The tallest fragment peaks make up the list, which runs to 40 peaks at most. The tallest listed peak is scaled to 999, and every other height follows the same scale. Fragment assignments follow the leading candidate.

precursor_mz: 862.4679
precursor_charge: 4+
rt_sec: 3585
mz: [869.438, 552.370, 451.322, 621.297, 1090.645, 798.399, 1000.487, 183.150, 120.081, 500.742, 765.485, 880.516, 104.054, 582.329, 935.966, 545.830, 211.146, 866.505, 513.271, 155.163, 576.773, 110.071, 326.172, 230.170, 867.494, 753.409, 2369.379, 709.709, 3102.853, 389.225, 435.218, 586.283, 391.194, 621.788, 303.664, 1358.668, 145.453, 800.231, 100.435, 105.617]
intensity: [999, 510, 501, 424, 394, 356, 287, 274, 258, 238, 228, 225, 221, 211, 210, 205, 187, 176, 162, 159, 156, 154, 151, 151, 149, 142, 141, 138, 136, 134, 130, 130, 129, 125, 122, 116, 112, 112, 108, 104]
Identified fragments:
ion	m/z
y1 +K(+304.21)	451.32
y2 +T	552.37
y5 +GGV	765.49
y6 +D	880.52
y8 +PI	1090.65
y8++	545.83
b2 +(+304.21)-YN	582.33
b4 +TD	798.40
b5 +A	869.44
b6 +M	1000.49
b10	1358.67
int(PI-CO)	183.15
int(PI)	211.15
int(PID)	326.17
imm. M	104.05
imm. F	120.08
Best candidate: (+304.21)-YNTDAMSTAVALNNVQFLVPIDGGVTK(+304.21)
P(correct): 90%
Mods: a TMTpro tag on the N-terminus and a TMTpro tag on K27
Theoretical neutral mass: 3445.8412 Da
Precursor error: +0.4 ppm
Share of listed intensity explained: 58%
Bonds covered: 10 of 26
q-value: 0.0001
Organism: Mus musculus
Measured neutral mass: 3445.842 Da
Residues the ladder does not order: Y1-N2, T3-D4, S7-V10, A11-V19, P20-I21, G23-V25

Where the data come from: Organism of origin: Mus musculus. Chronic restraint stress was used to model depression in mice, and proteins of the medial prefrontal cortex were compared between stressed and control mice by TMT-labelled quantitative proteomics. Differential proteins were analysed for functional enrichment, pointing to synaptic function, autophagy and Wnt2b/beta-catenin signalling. Proteins were cut into peptides with trypsin. Measurements were performed with Orbitrap Fusion Lumos as the instrument.